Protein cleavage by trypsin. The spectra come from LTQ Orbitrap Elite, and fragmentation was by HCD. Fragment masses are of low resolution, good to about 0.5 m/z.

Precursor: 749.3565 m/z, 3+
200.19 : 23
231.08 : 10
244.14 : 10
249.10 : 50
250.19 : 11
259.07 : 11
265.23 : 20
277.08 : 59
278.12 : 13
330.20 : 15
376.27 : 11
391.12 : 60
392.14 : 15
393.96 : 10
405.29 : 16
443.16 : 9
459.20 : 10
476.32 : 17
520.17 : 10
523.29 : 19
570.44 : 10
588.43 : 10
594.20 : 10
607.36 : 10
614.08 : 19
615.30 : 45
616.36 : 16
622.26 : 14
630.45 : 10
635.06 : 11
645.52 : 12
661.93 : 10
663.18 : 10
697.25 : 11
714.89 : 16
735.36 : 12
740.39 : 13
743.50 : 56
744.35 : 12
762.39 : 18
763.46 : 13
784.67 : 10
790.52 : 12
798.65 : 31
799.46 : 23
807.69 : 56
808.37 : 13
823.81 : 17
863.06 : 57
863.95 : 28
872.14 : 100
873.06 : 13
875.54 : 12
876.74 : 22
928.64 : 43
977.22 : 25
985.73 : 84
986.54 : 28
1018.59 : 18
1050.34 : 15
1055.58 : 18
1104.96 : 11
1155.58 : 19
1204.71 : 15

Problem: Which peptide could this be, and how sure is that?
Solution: FENIEQGAMAHGINVDELMK [high]

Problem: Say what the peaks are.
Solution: y2 at 278.12 | y4 at 520.17 | y9 at 1018.59 | y10 at 1155.58 | y11^2 at 614.08 | y13^2 at 714.89 | y15^2 at 807.69 | y16^2 at 872.14 | y18^2 at 985.73 | b2 at 277.08 | y16-18^2 at 863.06 | b2-18 at 259.07 | a2 at 249.10 | b3 or y3 at 391.12 | y17^2 or b17^2 at 928.64 | b19^2 or y19^2 at 1050.34

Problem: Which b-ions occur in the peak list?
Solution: b2.

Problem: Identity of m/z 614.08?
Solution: The peak at m/z 614.08 is assigned to y11^2, which represents the last 11 residues (AHGINVDELMK), charge 2+.

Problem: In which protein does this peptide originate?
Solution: DUF1858 domain-containing protein (Ccel_1108, B8HZW7, Ruminiclostridium cellulolyticum), residues 37 to 56.